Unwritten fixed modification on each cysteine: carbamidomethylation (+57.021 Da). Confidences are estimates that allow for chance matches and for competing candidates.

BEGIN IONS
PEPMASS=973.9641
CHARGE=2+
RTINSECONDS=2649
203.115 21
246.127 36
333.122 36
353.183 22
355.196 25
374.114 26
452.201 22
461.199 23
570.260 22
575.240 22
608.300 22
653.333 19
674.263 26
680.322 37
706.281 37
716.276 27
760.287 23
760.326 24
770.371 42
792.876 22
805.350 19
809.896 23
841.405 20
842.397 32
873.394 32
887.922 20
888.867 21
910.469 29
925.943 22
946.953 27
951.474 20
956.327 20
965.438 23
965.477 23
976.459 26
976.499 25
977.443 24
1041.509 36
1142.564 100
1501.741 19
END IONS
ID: ATCIEMVTSLAYTHHGR
Confidence: 99%
Modifications: only the fixed ones
Calculated monoisotopic mass: 1945.9139 Da
Error: -0.1 ppm
Matched intensity: 34%
Backbone bonds with an ion: 9 of 16
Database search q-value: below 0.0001
Protein: 26S proteasome non-ATPase regulatory subunit 5 (PSMD5, Q16401)
Protein's organism: Homo sapiens
Measured neutral mass: 1945.914 Da
Order not fixed by the main ion series: A1-T2, S9-L10, Y12-R17
Assigned peaks:
b3: 333.122
b5: 575.240
b6: 706.281
y6: 770.371
b7: 805.350
y7: 841.405
y15²⁺: 887.922
precursor-NH3²⁺: 965.438
y9: 1041.509
y10: 1142.564
y13: 1501.741

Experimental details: Sample organism: Homo sapiens. Proteomic and phosphoproteomic profiling of esophagogastric junction adenocarcinoma tumors and paired normal adjacent tissues from patients. The design supports tumor versus normal adjacent tissue comparisons and comparison of proteomic subtypes among tumors. Protease for the digest: trypsin. Spectrometer: autoflex.